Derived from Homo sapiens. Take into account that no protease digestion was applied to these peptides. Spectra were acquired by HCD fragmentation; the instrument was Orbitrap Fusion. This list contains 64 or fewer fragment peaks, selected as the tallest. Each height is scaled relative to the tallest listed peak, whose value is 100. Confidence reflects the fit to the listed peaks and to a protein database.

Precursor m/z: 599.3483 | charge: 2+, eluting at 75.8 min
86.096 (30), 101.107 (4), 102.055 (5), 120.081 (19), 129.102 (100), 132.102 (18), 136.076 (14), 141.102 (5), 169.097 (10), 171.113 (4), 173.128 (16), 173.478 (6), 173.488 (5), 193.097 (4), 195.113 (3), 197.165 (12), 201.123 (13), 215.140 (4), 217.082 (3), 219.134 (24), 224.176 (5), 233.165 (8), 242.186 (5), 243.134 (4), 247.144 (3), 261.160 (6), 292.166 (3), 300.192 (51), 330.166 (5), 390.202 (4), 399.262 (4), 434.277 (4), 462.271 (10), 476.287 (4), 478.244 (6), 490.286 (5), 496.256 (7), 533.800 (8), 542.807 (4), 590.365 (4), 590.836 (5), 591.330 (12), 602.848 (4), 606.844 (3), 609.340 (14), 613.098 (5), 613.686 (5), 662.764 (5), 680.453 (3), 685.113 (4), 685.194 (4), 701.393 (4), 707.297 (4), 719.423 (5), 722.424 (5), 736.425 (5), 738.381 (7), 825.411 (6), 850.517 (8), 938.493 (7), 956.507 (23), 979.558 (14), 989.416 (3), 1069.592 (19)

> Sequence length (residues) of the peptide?
It contains 10 residues.

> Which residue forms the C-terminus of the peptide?
L/I, leucine or isoleucine.

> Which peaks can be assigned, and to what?
mz,ion
86.10,imm. L/I
101.11,a1
102.06,imm. E
120.08,imm. F
132.10,y1
136.08,imm. Y
171.11,int. LG
201.12,y2-H2O
215.14,int. LE-CO
217.08,int. ES
219.13,y2
224.18,b2-H2O
233.17,int. FL-CO
242.19,b2
243.13,int. LE
261.16,int. FL
292.17,int. YK
330.17,y3-H2O
390.20,int. FLE
434.28,a4
462.27,b4
490.29,b8++
496.26,int. GYKF
533.80,b9++
590.37,b5
590.84,p-NH3++
719.42,b6-H2O
736.43,y6
850.52,b7
938.49,y8-H2O
956.51,y8
979.56,b8
1069.59,y9

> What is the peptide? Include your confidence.
KLGYKFLESL, probability 0.99

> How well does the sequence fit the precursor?
The error is +1.3 ppm, given a calculated m/z of 599.3475.

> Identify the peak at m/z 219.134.
The identity of the m/z 219.134 peak is y2: the last 2 residues (SL), charge 1+.